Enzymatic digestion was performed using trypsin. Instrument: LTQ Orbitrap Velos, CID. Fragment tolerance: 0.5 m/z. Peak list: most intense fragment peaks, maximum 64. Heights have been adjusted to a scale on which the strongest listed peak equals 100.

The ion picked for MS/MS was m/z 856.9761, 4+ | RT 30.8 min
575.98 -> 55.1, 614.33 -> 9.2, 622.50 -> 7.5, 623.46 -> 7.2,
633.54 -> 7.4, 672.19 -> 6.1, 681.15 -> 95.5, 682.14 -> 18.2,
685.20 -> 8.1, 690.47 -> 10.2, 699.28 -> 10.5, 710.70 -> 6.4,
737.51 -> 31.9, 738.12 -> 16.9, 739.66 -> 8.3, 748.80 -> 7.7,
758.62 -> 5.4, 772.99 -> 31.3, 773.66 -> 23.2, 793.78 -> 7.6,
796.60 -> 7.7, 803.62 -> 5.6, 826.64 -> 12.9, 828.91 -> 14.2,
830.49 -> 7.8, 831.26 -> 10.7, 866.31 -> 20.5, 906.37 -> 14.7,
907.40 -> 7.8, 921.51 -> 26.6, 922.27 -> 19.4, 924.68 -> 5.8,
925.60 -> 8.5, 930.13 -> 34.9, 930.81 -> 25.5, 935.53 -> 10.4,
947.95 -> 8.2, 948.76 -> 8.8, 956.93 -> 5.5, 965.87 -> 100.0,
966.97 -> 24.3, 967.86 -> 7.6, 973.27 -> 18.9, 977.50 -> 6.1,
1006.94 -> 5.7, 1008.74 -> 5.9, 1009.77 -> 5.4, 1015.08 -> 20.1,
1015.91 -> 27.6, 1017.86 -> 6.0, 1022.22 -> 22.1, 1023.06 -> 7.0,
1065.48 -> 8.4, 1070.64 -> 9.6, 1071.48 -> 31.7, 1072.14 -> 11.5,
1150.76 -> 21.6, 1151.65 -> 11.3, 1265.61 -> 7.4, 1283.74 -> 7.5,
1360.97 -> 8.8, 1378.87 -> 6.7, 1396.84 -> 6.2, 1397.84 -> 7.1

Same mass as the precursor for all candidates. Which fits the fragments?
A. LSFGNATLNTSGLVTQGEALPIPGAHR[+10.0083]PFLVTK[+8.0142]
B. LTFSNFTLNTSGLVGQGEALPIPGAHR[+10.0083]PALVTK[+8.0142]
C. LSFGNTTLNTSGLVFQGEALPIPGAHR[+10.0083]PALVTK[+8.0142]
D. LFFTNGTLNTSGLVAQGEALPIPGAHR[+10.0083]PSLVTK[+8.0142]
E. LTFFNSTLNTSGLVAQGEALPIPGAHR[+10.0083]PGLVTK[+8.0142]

LTFFNSTLNTSGLVAQGEALPIPGAHR[+10.0083]PGLVTK[+8.0142], listed as E. b and y ions matched in the spectrum: 2 for A, 11 for B, 4 for C, 6 for D and 24 for E.

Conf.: 0.99
Peak annotations: 622.50 -> y6; 925.60 -> y8; 1150.76 -> y11; 575.98 -> y11^2; 1360.97 -> y13; 681.15 -> y13^2; 737.51 -> y14^2; 772.99 -> y15^2; 930.13 -> y18^2; 965.87 -> y19^2; 1015.08 -> y20^2; 1071.48 -> y21^2; 1022.22 -> y30^3; 924.68 -> b8; 1283.74 -> b12; 1396.84 -> b13; 1265.61 -> b12-H2O; 866.31 -> y17^2 or y26-H2O^3; 1151.65 -> y11 isotope